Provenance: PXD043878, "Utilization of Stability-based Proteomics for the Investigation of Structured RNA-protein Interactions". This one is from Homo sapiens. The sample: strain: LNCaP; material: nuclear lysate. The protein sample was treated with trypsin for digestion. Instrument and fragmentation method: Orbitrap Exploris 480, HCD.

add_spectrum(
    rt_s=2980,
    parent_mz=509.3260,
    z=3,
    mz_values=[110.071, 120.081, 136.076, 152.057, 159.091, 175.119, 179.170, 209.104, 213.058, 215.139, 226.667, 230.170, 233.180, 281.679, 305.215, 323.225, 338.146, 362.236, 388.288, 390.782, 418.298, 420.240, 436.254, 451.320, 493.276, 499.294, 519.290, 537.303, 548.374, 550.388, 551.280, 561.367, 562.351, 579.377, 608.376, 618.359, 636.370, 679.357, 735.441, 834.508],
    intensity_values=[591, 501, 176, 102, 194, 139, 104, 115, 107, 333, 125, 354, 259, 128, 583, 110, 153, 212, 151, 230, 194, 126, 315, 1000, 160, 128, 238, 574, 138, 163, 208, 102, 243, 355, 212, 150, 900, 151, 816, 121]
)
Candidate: [TMTpro]-MTVVVLQK[TMTpro]
Est. probability: 99%
Next best: nothing close
Mods: a TMTpro tag on the N-terminus and a TMTpro tag on K8; Elemental formula: C57[13C]14H126N12[15N]4O17S; Theoretical neutral mass: 1524.9559 Da; Share of listed intensity explained: 52%; Cleavages seen: 7 of 7; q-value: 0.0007; From protein: Zinc finger protein 644 (ZNF644, Q9H582); Organism: Homo sapiens; Order taken from the database: none
Marked peaks: y1 = 451.320 | y2 = 579.377 | b1 = 436.254 | b2 = 537.303 | b3 = 636.370 | b4 = 735.441 | b5 = 834.508 | y2-18 = 561.367 | y2-17 = 562.351 | y2-17^2 = 281.679 | b2-18 = 519.290 | b3-18 = 618.359 | a3 = 608.376 | cleaved tag = 305.215